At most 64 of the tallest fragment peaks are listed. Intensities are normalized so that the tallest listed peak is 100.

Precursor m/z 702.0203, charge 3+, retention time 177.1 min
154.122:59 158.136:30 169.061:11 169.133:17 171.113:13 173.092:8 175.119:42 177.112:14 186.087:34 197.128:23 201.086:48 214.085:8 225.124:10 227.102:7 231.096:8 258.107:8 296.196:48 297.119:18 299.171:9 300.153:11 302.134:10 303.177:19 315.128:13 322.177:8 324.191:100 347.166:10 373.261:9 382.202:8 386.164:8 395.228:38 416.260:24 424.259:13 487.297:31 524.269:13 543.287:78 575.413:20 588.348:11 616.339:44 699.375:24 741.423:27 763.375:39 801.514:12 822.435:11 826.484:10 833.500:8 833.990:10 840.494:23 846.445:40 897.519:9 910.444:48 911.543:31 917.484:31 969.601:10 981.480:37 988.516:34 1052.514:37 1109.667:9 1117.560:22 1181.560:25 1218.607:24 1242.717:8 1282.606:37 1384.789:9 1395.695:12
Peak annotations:
175.12 y1
303.18 y2
416.26 y3
487.30 y4
616.34 y5
763.38 y6
910.44 y7
981.48 y8
1181.56 y10
1282.61 y11
1395.70 y12
225.12 b2
324.19 b3
395.23 b4
524.27 b5
822.44 b8
1052.51 b10
699.38 y6-CH4SO
846.45 y7-CH4SO
917.48 y8-CH4SO
988.52 y9-CH4SO
1117.56 y10-CH4SO
1218.61 y11-CH4SO
197.13 a2
296.20 a3
171.11 internal-VA
173.09 internal-AE-CO
186.09 internal-GQ
201.09 internal-AE
231.10 internal-TE
258.11 internal-AEG
297.12 internal-EGQ-H2O
299.17 internal-GQL
300.15 internal-VAE
302.13 internal-TEA
315.13 internal-EGQ
386.16 internal-AEGQ
Match: (pyro)-QLVAEGQLTEAAFM(ox)EALQR (99%)
Chemical formula: C91H146N24O31S; Intensity explained: 68%; Backbone bonds with an ion: 16 of 18; Protein match: Uncharacterized protein (CHLRE_08g372000v5, A0A2K3DH99); Position in protein: 255-273; Protein's organism: Chlamydomonas reinhardtii; Neutral mass: 2103.039 Da

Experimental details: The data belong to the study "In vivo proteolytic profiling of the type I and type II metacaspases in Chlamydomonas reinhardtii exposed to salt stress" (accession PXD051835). This sample is of Chlamydomonas reinhardtii origin. Sample details: material: cells; extract: N-terminal peptides enriched by strong cation exchange; mix: wild type (light label) and metacaspase mutant (heavy label). The digestion used trypsin. Instrument: Q Exactive HF (fragmentation by HCD).